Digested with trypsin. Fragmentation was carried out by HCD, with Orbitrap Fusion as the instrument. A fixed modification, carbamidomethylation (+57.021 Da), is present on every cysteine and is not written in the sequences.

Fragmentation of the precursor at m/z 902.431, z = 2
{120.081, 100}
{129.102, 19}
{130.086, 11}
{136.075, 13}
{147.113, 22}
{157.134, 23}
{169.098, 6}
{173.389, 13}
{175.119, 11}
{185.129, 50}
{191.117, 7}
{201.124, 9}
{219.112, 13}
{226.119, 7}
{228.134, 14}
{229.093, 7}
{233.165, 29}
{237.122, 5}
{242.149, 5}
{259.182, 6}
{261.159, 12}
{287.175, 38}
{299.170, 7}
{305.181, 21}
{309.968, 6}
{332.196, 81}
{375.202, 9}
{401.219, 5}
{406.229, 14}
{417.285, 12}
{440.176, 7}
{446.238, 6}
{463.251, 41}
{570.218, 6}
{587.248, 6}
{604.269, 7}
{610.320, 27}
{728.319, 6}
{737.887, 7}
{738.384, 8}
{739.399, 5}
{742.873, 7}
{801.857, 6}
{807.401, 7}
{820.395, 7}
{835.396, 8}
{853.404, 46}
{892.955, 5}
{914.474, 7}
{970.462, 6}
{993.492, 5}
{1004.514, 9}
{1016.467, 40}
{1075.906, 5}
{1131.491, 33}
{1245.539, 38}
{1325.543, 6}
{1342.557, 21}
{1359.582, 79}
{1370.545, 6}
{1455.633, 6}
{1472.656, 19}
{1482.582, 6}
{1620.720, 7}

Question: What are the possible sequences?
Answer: {"LAFLNNDYS(fo)QFGTGTK": "probable"}

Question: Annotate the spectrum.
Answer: 147.113 (y1 +K), 305.181 (y3 +GT), 406.229 (y4 +T), 463.251 (y5 +G), 610.320 (y6 +F), 738.384 (y7 +Q), 853.404 (y8 +S(fo)), 1016.467 (y9 +Y), 1131.491 (y10 +D), 1245.539 (y11 +N), 1359.582 (y12 +N), 1472.656 (y13 +L), 185.129 (b2 +LA), 332.196 (b3 +F), 129.102 (y1-H2O), 130.086 (y1-NH3), 287.175 (y3-H2O), 835.396 (y8-H2O), 1342.557 (y12-NH3), 1455.633 (y13-NH3), 728.319 (y13-NH3 2+), 801.857 (y14-NH3 2+), 157.134 (a2), 191.117 (int AF-CO), 219.112 (int AF), 228.134 (int LN), 229.093 (int NN), 233.165 (int FL-CO), 261.159 (int FL), 375.202 (int FLN), 446.238 (int AFLN), 120.081 (immonium F), 136.075 (immonium Y)